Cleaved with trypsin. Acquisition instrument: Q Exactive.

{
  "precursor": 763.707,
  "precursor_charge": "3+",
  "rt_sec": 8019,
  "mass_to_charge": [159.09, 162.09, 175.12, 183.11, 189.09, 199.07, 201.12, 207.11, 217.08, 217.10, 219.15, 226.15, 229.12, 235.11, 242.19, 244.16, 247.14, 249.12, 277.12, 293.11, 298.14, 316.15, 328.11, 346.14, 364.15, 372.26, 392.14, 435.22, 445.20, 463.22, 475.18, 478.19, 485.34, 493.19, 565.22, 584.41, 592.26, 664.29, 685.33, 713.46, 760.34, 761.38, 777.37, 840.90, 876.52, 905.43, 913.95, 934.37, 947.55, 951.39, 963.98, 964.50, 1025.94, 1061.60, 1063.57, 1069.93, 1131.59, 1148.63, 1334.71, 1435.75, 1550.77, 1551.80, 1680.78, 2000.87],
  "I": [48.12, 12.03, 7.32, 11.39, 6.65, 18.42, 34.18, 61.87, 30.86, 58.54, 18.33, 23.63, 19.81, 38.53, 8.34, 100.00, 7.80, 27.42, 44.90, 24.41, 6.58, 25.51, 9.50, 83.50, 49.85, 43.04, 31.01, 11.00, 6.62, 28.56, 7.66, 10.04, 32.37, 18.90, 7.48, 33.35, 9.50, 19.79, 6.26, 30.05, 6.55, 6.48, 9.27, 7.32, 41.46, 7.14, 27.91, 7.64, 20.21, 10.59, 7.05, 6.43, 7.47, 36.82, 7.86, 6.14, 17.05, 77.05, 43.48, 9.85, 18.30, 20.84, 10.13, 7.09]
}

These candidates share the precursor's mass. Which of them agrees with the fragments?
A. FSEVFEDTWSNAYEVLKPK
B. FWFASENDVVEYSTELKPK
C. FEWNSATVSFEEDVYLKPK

Pick A, FSEVFEDTWSNAYEVLKPK.

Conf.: very strong, 99%
Labelled peaks: 244.16 = y2; 372.26 = y3; 485.34 = y4; 584.41 = y5; 713.46 = y6; 876.52 = y7; 947.55 = y8; 1061.60 = y9; 1148.63 = y10; 1334.71 = y11; 1435.75 = y12; 1550.77 = y13; 913.95 = y15^2+; 235.11 = b2; 364.15 = b3; 463.22 = b4; 226.15 = y2-H2O; 1131.59 = y10-NH3; 905.43 = y15-NH3^2+; 217.10 = b2-H2O; 346.14 = b3-H2O; 445.20 = b4-H2O; 207.11 = a2; 435.22 = a4; 189.09 = SE-CO internal; 199.07 = SE-H2O internal; 201.12 = EV-CO internal; 217.08 = SE internal; 219.15 = VF-CO internal; 229.12 = EV internal; 242.19 = LK internal; 247.14 = VF internal; 249.12 = FE-CO internal; 277.12 = FE internal; 293.11 = YE internal; 298.14 = SEV-H2O internal; 316.15 = SEV internal; 392.14 = FED internal; 478.19 = NAYE internal; 493.19 = FEDT internal; 159.09 = imm W